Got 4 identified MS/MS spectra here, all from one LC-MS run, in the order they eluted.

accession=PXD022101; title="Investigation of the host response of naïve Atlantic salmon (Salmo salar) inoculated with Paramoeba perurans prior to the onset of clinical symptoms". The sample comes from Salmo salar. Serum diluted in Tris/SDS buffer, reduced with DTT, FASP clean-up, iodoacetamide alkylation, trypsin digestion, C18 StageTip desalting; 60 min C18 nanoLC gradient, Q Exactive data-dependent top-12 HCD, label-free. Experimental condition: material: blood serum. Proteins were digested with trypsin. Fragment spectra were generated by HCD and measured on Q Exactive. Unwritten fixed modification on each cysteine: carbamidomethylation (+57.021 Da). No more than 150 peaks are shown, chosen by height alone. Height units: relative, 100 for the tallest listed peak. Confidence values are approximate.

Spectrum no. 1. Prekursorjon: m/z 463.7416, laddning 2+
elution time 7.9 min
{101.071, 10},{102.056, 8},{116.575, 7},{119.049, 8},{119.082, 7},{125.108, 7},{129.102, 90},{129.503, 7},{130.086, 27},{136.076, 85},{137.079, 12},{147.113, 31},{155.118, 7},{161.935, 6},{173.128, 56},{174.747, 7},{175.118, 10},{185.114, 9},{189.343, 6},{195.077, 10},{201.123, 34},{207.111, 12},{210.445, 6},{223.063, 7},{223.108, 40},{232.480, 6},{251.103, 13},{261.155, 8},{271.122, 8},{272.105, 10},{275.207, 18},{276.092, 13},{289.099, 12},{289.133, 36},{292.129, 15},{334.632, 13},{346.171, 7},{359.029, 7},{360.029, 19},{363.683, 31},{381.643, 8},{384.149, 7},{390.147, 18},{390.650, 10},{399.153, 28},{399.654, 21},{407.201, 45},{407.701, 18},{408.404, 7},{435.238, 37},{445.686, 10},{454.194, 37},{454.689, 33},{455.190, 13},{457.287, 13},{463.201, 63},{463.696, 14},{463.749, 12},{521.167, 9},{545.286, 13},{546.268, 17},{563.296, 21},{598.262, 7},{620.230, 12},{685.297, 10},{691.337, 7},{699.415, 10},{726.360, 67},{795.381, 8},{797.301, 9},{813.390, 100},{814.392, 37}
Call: ISYQCKK
Probability: 99%
Elemental formula: C40H67N11O12S
Calculated monoisotopic mass: 925.4691 Da
What each peak is: {"813.390": "y6", "129.102": "y1-18", "136.076": "imm. Y", "726.360": "y5", "173.128": "a2", "407.201": "y6^2", "223.108": "int. SY-28", "814.392": "y6 13C", "435.238": "y3", "289.133": "int. CK", "201.123": "b2", "363.683": "y5^2", "147.113": "y1", "130.086": "y1-17", "563.296": "y4", "407.701": "y6^2 13C", "275.207": "y2", "546.268": "y4-17", "292.129": "int. YQ", "545.286": "y4-18", "251.103": "int. SY", "137.079": "imm. Y 13C", "289.099": "int. QC", "101.071": "imm. Q", "795.381": "y6-18"}

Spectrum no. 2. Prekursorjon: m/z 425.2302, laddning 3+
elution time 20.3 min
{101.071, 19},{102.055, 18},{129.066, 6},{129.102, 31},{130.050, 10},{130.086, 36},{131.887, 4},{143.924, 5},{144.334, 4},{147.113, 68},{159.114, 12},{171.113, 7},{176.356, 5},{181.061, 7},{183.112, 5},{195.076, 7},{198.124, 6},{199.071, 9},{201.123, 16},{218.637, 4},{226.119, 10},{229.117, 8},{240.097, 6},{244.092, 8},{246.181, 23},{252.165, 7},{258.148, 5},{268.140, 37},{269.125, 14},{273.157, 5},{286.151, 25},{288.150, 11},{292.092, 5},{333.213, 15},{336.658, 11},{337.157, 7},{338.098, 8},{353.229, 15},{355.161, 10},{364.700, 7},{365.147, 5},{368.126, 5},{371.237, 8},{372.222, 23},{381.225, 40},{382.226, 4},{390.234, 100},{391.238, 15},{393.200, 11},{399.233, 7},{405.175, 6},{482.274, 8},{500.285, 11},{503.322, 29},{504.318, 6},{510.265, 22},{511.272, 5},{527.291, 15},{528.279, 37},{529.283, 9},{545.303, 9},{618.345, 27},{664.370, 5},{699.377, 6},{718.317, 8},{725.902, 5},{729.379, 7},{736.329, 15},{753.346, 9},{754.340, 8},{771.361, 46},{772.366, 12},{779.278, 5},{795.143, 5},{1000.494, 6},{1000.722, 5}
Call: ERLEQDLGSVK
Probability: 99%
Elemental formula: C53H92N16O20
Calculated monoisotopic mass: 1272.6674 Da
What each peak is: {"390.234": "y4", "147.113": "y1", "771.361": "b6", "381.225": "b3-18", "268.140": "b2-18", "528.279": "b4", "130.086": "y1-17", "129.102": "y1-18", "503.322": "y5", "618.345": "y6", "286.151": "b2", "372.222": "y4-18", "246.181": "y2", "510.265": "b4-18", "101.071": "imm. Q", "102.055": "a1", "201.123": "int. DL-28", "527.291": "int. RLEQ", "333.213": "y3", "391.238": "y4 13C", "269.125": "b2-17", "772.366": "b6 13C", "500.285": "a4", "529.283": "b4 13C", "753.346": "b6-18", "229.117": "int. DL", "754.340": "b6-17", "244.092": "int. QD", "371.237": "a3", "399.233": "b3", "252.165": "y5^2", "171.113": "int. LG", "729.379": "y7-17", "364.700": "y7-18^2", "511.272": "b4-18 13C", "382.226": "b3-18 13C"}

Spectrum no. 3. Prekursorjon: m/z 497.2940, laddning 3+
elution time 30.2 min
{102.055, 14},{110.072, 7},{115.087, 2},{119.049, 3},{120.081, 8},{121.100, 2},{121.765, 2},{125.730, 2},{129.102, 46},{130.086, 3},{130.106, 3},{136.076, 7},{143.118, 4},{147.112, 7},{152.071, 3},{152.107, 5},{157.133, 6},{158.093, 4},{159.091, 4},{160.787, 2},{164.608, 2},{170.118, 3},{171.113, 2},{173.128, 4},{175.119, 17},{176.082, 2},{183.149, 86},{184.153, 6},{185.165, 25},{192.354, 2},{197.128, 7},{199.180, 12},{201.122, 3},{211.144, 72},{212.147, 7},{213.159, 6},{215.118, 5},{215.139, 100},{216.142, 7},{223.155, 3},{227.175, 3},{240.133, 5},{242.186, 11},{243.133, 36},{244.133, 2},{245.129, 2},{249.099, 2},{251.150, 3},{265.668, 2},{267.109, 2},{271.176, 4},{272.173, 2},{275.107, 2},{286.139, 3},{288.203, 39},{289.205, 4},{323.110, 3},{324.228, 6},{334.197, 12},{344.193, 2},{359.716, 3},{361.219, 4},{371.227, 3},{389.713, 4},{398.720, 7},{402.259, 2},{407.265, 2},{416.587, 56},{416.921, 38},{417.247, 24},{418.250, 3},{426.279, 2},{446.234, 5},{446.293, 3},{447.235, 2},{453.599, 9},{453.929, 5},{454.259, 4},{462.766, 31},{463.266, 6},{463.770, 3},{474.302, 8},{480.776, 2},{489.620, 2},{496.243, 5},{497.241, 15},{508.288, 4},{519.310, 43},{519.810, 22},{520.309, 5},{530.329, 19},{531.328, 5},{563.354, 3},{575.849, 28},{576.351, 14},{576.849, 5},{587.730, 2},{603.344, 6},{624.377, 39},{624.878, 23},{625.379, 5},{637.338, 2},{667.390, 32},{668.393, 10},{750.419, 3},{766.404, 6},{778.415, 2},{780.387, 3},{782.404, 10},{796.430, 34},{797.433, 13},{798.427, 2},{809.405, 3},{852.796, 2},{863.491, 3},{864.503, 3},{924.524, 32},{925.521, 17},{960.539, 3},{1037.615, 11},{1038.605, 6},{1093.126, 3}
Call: LEPLIKEHIELR
Probability: 99%
Elemental formula: C68H116N18O19
Calculated monoisotopic mass: 1488.8664 Da
What each peak is: {"215.139": "a2", "183.149": "int. PL-28", "211.144": "int. PL", "416.587": "y10^3", "519.310": "y8^2", "288.203": "y2", "624.377": "y10^2", "416.921": "y10^3 13C", "243.133": "b2", "796.430": "y6", "667.390": "y5", "924.524": "y7", "462.766": "y7^2", "575.849": "y9^2", "417.247": "y3", "624.878": "y10^2 13C", "519.810": "y8^2 13C", "530.329": "y4", "175.119": "y1", "925.521": "y7 13C", "102.055": "imm. E", "576.351": "y9^2 13C", "797.433": "y6 13C", "199.180": "int. LI-28", "334.197": "y5^2", "1037.615": "y8", "242.186": "int. IK", "668.393": "y5 13C", "110.072": "imm. H", "212.147": "int. PL 13C", "216.142": "a2 13C", "398.720": "y6^2", "324.228": "int. PLI", "463.266": "y7^2 13C", "184.153": "int. PL-28 13C", "625.379": "y10^2 13C2", "531.328": "y4 13C", "520.309": "y8^2 13C2", "576.849": "y9^2 13C2", "289.205": "y2 13C", "508.288": "int. IKEH", "158.093": "y1-17", "271.176": "y2-17", "389.713": "y6-18^2", "463.770": "y7^2 13C2", "227.175": "int. LI", "223.155": "int. HI-28", "251.150": "int. HI", "418.250": "y3 13C", "371.227": "int. IKE", "480.776": "b8^2", "267.109": "int. EH", "778.415": "y6-18", "265.668": "y4^2", "249.099": "int. EH-18"}

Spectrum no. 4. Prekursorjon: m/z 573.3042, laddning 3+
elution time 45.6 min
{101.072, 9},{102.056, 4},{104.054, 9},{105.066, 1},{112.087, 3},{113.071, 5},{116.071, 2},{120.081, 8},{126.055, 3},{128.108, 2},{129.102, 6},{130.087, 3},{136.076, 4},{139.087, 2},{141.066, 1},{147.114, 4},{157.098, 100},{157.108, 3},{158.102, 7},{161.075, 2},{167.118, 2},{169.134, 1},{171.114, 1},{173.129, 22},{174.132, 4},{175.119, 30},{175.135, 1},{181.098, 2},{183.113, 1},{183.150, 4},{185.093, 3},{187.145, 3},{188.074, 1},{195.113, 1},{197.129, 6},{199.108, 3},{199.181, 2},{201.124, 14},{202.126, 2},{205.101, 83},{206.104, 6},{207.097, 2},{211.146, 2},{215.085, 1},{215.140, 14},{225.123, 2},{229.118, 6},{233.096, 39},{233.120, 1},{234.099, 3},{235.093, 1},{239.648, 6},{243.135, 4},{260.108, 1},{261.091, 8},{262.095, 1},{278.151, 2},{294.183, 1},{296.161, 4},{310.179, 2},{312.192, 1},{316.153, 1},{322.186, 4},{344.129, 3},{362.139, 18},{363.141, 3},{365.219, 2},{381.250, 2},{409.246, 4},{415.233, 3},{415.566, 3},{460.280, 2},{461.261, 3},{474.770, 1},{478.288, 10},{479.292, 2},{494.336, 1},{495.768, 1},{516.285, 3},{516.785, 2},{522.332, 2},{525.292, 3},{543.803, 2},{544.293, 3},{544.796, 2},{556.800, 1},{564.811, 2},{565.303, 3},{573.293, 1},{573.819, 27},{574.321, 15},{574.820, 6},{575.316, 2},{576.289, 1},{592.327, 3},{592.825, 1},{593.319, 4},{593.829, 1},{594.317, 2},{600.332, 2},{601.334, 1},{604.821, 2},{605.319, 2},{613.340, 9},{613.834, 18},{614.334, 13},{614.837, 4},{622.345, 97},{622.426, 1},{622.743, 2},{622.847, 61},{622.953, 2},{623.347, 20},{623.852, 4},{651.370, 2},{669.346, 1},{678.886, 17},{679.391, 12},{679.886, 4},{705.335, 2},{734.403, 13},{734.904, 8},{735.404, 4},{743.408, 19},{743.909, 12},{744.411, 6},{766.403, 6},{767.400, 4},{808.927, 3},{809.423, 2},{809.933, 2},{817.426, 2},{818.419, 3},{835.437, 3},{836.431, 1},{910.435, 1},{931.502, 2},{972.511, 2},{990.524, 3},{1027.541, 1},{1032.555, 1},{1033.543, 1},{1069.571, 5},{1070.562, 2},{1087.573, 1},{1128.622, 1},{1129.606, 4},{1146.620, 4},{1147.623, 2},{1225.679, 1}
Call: TMELPPTILEDFRR
Probability: 99%
Elemental formula: C76H124N20O23S
Calculated monoisotopic mass: 1716.8869 Da
What each peak is: {"622.345": "y10^2", "205.101": "a2", "622.847": "y10^2 13C", "233.096": "b2", "175.119": "y1", "623.347": "y10^2 13C2", "743.408": "y12^2", "613.834": "y10-17^2", "362.139": "b3", "678.886": "y11^2", "215.140": "int. TI", "614.334": "y10-17^2 13C", "734.403": "y12-18^2", "743.909": "y12^2 13C", "679.391": "y11^2 13C", "478.288": "y3", "613.340": "y10-18^2", "104.054": "imm. M", "734.904": "y12-18^2 13C", "120.081": "imm. F", "261.091": "int. ME", "206.104": "a2 13C", "239.648": "y3^2", "197.129": "int. TI-18", "744.411": "y12^2 13C2", "243.135": "int. EL", "679.886": "y11^2 13C2", "296.161": "int. PPT", "623.852": "y10^2 13C3", "614.837": "y10-17^2 13C2", "593.319": "y4", "735.404": "y12-18^2 13C2", "1146.620": "y9", "409.246": "int. LPPT", "1129.606": "y9-17", "102.056": "imm. E", "183.150": "int. LP-28", "112.087": "imm. R-17", "344.129": "b3-18", "525.292": "y8^2", "835.437": "y6", "818.419": "y6-17", "199.108": "int. PT", "363.141": "b3 13C", "565.303": "y9-17^2", "234.099": "b2 13C", "808.927": "y13^2", "187.145": "int. TI-28", "157.108": "y1-18", "516.285": "y8-18^2", "461.261": "y3-17", "225.123": "int. EL-18", "181.098": "int. PT-18", "278.151": "int. PPT-18", "809.423": "y13^2 13C", "594.317": "y4 13C", "564.811": "y9-18^2", "1147.623": "y9 13C", "817.426": "y6-18", "522.332": "int. PPTIL", "211.146": "int. LP", "479.292": "y3 13C", "705.335": "y5-17", "516.785": "y8-18^2 13C", "167.118": "int. PP-28", "651.370": "int. PPTILE", "460.280": "y3-18", "931.502": "y7-17", "576.289": "y4-17", "1128.622": "y9-18", "262.095": "int. ME 13C", "474.770": "y7^2", "312.192": "int. PTI", "1225.679": "y10-18", "669.346": "int. PTILED", "1032.555": "y8-17", "171.114": "int. PT-28", "294.183": "int. PTI-18", "215.085": "b2-18", "195.113": "int. PP"}